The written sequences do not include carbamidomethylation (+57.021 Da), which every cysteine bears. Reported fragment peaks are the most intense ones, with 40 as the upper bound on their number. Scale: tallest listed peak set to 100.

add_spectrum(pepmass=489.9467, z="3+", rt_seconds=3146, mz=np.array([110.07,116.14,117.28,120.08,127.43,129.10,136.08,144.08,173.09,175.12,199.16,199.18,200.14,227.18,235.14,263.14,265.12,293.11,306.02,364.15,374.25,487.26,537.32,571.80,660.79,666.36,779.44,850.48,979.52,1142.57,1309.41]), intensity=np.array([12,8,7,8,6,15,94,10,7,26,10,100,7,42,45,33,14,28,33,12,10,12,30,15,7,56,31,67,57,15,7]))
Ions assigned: {"immonium Y": 136.08, "y1": 175.12, "a2": 199.18, "int AK": 200.14, "b2": 227.18, "int VY-CO": 235.14, "int VY": 263.14, "int YE-CO": 265.12, "int YE": 293.11, "int YEA": 364.15, "y3": 374.25, "y4": 537.32, "y9²⁺": 571.80, "y5": 666.36, "y6": 779.44, "y7": 850.48, "y8": 979.52, "y9": 1142.57}
ID: LLVYEALEYAKR
Posterior probability: 99%
Lower-ranked matches: -
Modified residues: none
Formula: C69H110N16O19
Calculated mass: 1466.8133 Da
From protein: Regulator of microtubule dynamics protein 1 (RMDN1, Q96DB5)
Location: 141-152
Protein's organism: Homo sapiens
Neutral mass: 1466.818 Da

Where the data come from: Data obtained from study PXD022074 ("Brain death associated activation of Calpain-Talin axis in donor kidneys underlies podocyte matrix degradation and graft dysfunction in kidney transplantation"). Biological source: Homo sapiens. Cleaved with trypsin. Instrument of acquisition: Q Exactive HF.